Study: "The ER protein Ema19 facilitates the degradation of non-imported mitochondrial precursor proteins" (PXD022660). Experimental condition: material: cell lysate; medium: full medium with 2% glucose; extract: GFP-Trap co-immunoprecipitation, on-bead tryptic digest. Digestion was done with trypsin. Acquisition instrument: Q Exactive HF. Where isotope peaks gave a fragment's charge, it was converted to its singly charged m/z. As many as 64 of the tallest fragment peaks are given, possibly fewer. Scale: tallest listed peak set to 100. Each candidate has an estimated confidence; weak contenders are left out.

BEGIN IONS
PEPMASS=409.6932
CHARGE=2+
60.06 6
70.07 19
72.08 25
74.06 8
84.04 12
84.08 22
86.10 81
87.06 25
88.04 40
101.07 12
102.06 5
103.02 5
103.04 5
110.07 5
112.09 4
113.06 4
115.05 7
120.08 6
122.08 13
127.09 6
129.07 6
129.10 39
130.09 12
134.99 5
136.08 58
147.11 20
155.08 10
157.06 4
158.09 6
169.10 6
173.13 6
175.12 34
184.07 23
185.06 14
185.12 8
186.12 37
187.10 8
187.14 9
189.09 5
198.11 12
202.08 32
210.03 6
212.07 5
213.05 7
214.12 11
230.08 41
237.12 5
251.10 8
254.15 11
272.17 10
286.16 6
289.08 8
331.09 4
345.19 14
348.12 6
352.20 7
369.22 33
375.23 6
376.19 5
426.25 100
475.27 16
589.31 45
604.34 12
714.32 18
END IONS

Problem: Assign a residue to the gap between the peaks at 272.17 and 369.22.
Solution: Observed difference: 97.05. Matching residue: proline (P). Residue mass: 97.05.

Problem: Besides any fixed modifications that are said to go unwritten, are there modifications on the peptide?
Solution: No modification to report.

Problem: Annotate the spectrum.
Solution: 175.12 y1+ +R, 272.17 y2+ +P, 369.22 y3+ +P, 426.25 y4+ +G, 589.31 y5+ +Y, 230.08 b2+ +ND, 158.09 y1-NH3+, 352.20 y3-NH3+, 212.07 b2-H2O+, 213.05 b2-NH3+, 87.06 a1+, 202.08 a2+, 127.09 internal-GP-CO, 155.08 internal-GP, 70.07 Imm-P, 88.04 Imm-D, 112.09 Imm-R-NH3, 136.08 Imm-Y

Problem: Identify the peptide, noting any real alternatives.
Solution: {"NDYGPPR": 0.99}

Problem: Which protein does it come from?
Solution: Serine/arginine (SR)-type shuttling mRNA binding protein NPL3 (NPL3, Q01560, Saccharomyces cerevisiae), residues 371 to 377.

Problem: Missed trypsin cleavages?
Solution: Zero missed sites.

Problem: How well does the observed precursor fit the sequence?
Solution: The m/z should be 409.6932 in theory, so the error is 0.0 ppm.